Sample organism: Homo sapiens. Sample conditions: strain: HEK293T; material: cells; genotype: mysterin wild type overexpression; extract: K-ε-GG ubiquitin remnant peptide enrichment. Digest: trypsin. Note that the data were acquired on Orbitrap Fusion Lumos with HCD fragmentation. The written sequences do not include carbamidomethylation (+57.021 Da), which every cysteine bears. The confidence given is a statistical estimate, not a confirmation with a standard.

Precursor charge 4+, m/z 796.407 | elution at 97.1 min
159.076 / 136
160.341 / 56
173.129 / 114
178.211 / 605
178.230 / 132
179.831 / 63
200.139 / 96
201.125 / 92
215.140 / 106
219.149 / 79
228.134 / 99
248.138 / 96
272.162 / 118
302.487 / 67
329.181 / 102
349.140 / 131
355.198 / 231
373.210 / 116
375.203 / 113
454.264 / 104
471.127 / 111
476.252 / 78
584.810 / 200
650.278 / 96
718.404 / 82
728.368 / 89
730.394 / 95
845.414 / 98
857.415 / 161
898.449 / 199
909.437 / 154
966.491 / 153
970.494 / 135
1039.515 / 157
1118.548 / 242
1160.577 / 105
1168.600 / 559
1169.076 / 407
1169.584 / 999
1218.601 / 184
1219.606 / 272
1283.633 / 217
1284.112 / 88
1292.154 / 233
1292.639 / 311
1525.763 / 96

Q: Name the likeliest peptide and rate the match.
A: SALTVQFVTGTFIEK(gg)YDPTIEDFYRK (prob. 0.99)

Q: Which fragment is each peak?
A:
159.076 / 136 b2
160.341 / 56 unassigned
173.129 / 114 internal TV-CO
178.211 / 605 unassigned
178.230 / 132 unassigned
179.831 / 63 unassigned
200.139 / 96 internal VQ-CO
201.125 / 92 internal TV
215.140 / 106 internal LT
219.149 / 79 unassigned
228.134 / 99 internal VQ
248.138 / 96 unassigned
272.162 / 118 b3
302.487 / 67 unassigned
329.181 / 102 internal TVQ
349.140 / 131 unassigned
355.198 / 231 b4-H2O
373.210 / 116 b4
375.203 / 113 internal VQF
454.264 / 104 b5-H2O
471.127 / 111 unassigned
476.252 / 78 internal TVQF
584.810 / 200 y9 2+
650.278 / 96 internal EK(gg)YD
718.404 / 82 unassigned
728.368 / 89 y5
730.394 / 95 unassigned
845.414 / 98 unassigned
857.415 / 161 y6
898.449 / 199 unassigned
909.437 / 154 y13 2+
966.491 / 153 unassigned
970.494 / 135 y7
1039.515 / 157 y15 2+
1118.548 / 242 y17 2+
1160.577 / 105 y18-NH3 2+
1168.600 / 559 y9
1169.076 / 407 y18 2+
1169.584 / 999 y18 2+ iso1
1218.601 / 184 y19 2+
1219.606 / 272 b21-NH3 2+
1283.633 / 217 y10
1284.112 / 88 unassigned
1292.154 / 233 y20 2+
1292.639 / 311 unassigned
1525.763 / 96 unassigned

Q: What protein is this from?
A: Ras-related protein Rap-2a (RAP2A, P10114), residues 17 to 42 (other genes whose proteins hold it: 1).

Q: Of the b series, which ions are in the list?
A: b2, b3 and b4.